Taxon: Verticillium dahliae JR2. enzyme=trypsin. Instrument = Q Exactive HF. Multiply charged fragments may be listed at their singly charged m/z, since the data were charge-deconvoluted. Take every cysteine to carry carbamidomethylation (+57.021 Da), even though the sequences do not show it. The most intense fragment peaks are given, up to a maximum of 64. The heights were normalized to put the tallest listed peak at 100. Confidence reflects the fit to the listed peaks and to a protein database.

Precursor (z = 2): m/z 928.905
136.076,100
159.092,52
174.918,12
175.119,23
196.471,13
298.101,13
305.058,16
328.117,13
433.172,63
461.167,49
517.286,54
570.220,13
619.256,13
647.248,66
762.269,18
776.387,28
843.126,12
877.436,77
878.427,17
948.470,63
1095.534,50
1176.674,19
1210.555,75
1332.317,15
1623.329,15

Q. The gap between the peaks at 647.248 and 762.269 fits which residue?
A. The distance between the peaks is 115.021, which fits the residue mass of aspartate (D), 115.027.

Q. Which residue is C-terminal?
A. Arginine (R).

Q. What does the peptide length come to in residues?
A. 15 residues long.

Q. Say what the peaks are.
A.
| m/z | ion |
|---|---|
| 175.119 | y1 +R |
| 517.286 | y4 +GWV |
| 776.387 | y6 +CV |
| 877.436 | y7 +T |
| 948.470 | y8 +A |
| 1095.534 | y9 +F |
| 1210.555 | y10 +D |
| 298.101 | b3 +[Gln->pyro-Glu]-QAD |
| 461.167 | b4 +Y |
| 647.248 | b5 +W |
| 762.269 | b6 +D |
| 433.172 | a4 |
| 136.076 | imm. Y |
| 159.092 | imm. W |

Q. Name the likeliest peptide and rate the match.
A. [Gln->pyro-Glu]-QADYWDFATCVGWVR
Estimated confidence: very strong, 99%
Other possibilities: -

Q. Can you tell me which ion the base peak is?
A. That's imm. Y at m/z 136.076, in other words the immonium ion of tyrosine.

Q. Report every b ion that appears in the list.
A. b3, b4, b5 and b6.

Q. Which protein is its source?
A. Glycosyl hydrolase family 13 catalytic domain-containing protein (VDGE_07715, A0A444S4W4), residues 408 to 422 (not unique: other genes encoding it, 1).

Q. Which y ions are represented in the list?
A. y1, y4, y6, y7, y8, y9 and y10.